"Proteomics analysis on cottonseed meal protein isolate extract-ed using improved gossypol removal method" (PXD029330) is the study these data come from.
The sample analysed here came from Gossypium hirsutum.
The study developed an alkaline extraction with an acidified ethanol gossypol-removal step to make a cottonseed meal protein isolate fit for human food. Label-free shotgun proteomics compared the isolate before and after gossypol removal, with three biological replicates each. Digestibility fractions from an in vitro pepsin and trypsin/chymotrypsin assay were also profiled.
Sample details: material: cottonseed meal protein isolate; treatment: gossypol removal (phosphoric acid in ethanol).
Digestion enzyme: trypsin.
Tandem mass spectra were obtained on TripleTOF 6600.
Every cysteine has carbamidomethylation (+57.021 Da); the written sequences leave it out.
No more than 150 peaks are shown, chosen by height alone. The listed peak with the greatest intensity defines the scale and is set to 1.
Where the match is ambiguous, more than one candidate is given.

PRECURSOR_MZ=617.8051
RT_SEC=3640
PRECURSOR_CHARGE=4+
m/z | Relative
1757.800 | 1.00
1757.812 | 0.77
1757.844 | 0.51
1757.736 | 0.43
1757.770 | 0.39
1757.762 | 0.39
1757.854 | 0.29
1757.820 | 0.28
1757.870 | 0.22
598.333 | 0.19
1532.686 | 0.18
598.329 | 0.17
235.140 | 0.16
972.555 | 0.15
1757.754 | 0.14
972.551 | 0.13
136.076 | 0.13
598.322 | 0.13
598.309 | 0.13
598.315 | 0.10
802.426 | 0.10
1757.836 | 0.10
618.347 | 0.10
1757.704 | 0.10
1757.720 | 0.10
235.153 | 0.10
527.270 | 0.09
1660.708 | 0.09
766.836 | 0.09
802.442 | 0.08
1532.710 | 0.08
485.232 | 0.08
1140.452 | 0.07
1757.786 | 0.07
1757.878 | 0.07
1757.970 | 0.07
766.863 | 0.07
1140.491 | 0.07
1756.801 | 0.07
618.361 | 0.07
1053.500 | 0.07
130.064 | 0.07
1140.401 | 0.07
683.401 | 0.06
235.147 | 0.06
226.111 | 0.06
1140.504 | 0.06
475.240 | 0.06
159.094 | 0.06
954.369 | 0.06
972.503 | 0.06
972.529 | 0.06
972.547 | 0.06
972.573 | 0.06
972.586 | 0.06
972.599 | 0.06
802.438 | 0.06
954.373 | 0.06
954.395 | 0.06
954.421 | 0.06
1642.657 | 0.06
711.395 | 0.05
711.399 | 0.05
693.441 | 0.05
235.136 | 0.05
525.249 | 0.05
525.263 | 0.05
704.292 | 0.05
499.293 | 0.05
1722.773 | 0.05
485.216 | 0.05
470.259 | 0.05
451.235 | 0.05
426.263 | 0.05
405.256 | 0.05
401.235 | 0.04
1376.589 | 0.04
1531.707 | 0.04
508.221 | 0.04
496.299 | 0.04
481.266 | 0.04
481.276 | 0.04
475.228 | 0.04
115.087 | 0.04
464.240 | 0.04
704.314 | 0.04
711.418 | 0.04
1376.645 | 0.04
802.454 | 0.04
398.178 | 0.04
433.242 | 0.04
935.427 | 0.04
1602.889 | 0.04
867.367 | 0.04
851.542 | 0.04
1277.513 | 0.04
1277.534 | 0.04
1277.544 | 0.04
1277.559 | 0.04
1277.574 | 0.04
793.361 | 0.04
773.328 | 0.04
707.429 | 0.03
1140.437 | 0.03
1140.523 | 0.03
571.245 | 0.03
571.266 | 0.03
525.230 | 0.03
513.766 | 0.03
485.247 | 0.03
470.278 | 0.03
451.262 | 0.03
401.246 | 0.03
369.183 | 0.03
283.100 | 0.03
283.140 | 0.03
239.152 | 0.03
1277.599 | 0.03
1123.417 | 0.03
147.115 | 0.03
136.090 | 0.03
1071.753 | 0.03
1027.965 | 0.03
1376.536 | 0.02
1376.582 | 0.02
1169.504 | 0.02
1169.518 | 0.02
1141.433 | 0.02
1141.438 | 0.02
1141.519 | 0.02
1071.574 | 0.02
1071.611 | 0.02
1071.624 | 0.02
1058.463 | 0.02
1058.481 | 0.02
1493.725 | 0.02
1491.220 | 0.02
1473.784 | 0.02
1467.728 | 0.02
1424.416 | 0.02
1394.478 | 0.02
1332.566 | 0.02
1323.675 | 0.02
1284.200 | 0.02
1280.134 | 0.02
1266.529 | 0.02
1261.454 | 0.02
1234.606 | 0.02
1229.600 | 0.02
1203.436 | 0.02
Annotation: 475.228 = y4 | 704.292 = y6 +ND | 867.367 = y7 +Y | 954.395 = y8 +S | 1140.452 = y9 +W | 1277.534 = y10 +H | 1376.589 = y11 +V | 1532.686 = y13 +GV | 766.836 = y13 2+ | 1757.800 = y15 +PQ | 598.322 = b6 | 711.399 = b7 +L | 283.100 = b3-H2O | 1234.606 = p 2+ | 136.076 = imm(Y) | 159.094 = imm(W)
Peptide matches: {"QGDIIALPQGVVHWSYNDGNER": "90%"}
Modifications: none; Chemical formula: C108H162N32O35; Calculated mass: 2467.1880 Da; Mass error: +1.3 ppm; Matched intensity: 17%; Bonds covered: 10 of 21; Neutral mass: 2467.191 Da